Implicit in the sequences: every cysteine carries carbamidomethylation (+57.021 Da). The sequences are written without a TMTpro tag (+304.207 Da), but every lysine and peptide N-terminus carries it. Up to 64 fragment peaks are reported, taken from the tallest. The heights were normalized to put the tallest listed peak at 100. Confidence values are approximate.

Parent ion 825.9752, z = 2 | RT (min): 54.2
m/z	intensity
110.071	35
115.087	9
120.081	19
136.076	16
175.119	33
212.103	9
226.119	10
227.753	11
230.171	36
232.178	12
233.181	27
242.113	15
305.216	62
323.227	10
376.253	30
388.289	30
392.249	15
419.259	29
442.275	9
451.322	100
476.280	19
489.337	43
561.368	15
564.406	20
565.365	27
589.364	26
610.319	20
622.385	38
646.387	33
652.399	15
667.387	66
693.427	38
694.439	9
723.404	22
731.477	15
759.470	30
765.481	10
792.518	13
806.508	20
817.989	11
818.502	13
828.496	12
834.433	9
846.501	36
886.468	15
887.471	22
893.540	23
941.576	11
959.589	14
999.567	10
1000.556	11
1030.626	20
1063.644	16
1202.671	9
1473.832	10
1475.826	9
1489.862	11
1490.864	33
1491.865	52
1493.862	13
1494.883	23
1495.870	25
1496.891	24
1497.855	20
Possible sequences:
* SMSLYLSNK - confident, 99%
Modifications: only the fixed ones
Precursor mass error: +3.1 ppm
Matched intensity: 21%
Bonds covered: 7 of 8
From protein: Conserved oligomeric Golgi complex subunit 3 (COG3, Q96JB2)
Residues: 767-775
Protein's organism: Homo sapiens
Precursor neutral mass: 1649.936 Da
Assignments:
Y immonium	136.076
intact tag	305.216
b1	392.249
y1	451.322
y2	565.365
b3	610.319
y3	652.399
b4	723.404
y4	765.481
b5	886.468
Probable co-eluting peptide: NGLGLSLAGNK, 2+, precursor 826.51. Ions: b2 476.280, b3 589.364, y3 622.385, b4 646.387, y4 693.427, b5 759.470, y5 806.508, b6 846.501, y6 893.540, b7 959.589, b8 1030.626, y8 1063.644

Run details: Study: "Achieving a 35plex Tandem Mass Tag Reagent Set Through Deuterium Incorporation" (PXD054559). Species of origin: Homo sapiens. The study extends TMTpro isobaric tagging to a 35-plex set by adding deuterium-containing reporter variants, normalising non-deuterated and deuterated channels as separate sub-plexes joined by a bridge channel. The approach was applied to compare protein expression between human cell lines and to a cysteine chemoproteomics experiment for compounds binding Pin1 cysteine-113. Sample details: material: cells. Digestion was done with trypsin. The peptide ions were fragmented by HCD.